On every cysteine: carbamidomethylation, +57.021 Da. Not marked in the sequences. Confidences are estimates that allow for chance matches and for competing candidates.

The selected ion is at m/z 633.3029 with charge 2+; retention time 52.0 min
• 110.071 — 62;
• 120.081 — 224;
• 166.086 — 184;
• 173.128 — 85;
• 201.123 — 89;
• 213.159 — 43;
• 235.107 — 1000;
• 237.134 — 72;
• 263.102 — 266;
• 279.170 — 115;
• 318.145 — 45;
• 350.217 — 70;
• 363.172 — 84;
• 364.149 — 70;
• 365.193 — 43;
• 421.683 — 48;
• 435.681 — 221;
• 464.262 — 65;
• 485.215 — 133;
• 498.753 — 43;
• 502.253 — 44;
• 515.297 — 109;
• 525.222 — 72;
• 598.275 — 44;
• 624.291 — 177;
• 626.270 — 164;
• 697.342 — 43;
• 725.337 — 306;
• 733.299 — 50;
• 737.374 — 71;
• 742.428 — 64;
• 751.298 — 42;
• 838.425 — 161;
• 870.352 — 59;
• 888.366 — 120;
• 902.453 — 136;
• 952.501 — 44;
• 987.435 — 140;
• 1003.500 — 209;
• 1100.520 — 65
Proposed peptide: DFTCNLHVLF (0.99)
Modifications: only the fixed ones; Molecular formula: C58H84N14O16S; Monoisotopic mass: 1264.5910 Da; Backbone bonds with an ion: 7 of 9; Specificity: one end was not made by the enzyme; Order not fixed by the main ion series: D1-F2, N5-L6
Matched peaks: 166.086 (y1 +F), 279.170 (y2 +L), 515.297 (y4 +HV), 742.428 (y6 +NL), 902.453 (y7 +C), 1003.500 (y8 +T), 502.253 (y8²⁺), 263.102 (b2 +DF), 364.149 (b3 +T), 888.366 (b7), 987.435 (b8 +V), 1100.520 (b9 +L), 733.299 (b6-H2O), 870.352 (b7-H2O), 435.681 (b7-H2O²⁺), 485.215 (b8-H2O²⁺), 235.107 (a2), 624.291 (prec-H2O²⁺), 213.159 (internal VL), 237.134 (internal HV), 350.217 (internal LHV), 365.193 (internal NLH), 464.262 (internal NLHV), 525.222 (internal CNLH), 110.071 (imm H), 120.081 (imm F)

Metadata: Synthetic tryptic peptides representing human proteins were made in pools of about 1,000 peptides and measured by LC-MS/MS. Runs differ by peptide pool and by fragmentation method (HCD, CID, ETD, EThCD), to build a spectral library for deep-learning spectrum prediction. Conditions of this sample: run type: standard; material: synthetic tryptic peptide pool. Mass spectrometer Orbitrap Fusion ETD, fragmentation HCD. The sample consists of synthetic peptides.